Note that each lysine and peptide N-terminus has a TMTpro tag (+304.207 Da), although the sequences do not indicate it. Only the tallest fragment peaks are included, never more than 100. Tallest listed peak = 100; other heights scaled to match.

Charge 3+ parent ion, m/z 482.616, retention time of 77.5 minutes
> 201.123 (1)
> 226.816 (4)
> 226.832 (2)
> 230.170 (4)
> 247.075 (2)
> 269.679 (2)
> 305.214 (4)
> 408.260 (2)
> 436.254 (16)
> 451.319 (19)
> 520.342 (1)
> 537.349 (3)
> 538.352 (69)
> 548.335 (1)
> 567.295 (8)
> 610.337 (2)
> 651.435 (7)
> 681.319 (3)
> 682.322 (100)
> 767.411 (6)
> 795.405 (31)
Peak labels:
y1	451.319
y2	538.352
y2 2+	269.679
y3	651.435
b1	436.254
b2	567.295
b3	682.322
b4	795.405
y2-H2O	520.342
a1	408.260
a4	767.411
internal IS	201.123
internal MD	247.075
tag ion	305.214
Plausible peptides:
  MMDLISK	0.99
Mods: only the fixed ones
Backbone bonds with an ion: 6 of 6
Observed mass: 1444.826 Da

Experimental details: The digesting enzyme was trypsin. The experiment used Orbitrap Fusion Lumos as its mass spectrometer.